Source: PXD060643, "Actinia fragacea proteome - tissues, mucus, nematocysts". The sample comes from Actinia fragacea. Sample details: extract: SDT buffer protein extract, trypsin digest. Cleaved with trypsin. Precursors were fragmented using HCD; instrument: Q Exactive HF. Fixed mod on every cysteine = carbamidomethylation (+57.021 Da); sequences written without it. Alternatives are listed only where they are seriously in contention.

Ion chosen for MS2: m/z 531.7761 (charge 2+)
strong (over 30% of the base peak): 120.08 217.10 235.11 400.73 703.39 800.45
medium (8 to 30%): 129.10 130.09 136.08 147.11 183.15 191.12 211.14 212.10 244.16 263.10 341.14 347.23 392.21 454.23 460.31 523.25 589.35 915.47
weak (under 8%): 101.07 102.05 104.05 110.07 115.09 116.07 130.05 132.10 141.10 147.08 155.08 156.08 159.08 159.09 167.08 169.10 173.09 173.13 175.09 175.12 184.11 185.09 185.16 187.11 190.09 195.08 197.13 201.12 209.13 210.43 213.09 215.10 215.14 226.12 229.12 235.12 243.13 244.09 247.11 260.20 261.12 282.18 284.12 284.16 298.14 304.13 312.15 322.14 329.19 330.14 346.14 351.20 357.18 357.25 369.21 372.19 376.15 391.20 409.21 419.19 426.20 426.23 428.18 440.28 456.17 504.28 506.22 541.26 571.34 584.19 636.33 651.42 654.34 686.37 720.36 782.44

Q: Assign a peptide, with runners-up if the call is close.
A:
* FDPNEISLK, very high, 99%

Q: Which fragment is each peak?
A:
* 102.05 = Imm-E
* 120.08 = Imm-F
* 129.10 = y1-18
* 130.09 = y1-17
* 147.11 = y1
* 173.13 = internal-IS-28
* 184.11 = internal-PN-28
* 185.09 = internal-DP-28
* 201.12 = internal-IS
* 212.10 = internal-PN
* 213.09 = internal-DP
* 215.14 = internal-EI-28
* 235.11 = a2
* 243.13 = internal-EI
* 244.09 = internal-NE
* 260.20 = y2
* 263.10 = b2
* 341.14 = internal-PNE
* 347.23 = y3
* 357.18 = internal-NEI
* 392.21 = y7-17^2
* 400.73 = y7^2
* 454.23 = internal-PNEI
* 456.17 = internal-DPNE
* 460.31 = y4
* 541.26 = internal-PNEIS
* 571.34 = y5-18
* 589.35 = y5
* 654.34 = internal-PNEISL
* 686.37 = y6-17
* 703.39 = y6
* 782.44 = y7-18
* 800.45 = y7
* 915.47 = y8

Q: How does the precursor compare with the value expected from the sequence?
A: -1.6 ppm, based on a calculated m/z of 531.7769.

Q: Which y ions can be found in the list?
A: y1, y2, y3, y4, y5, y6, y7 and y8.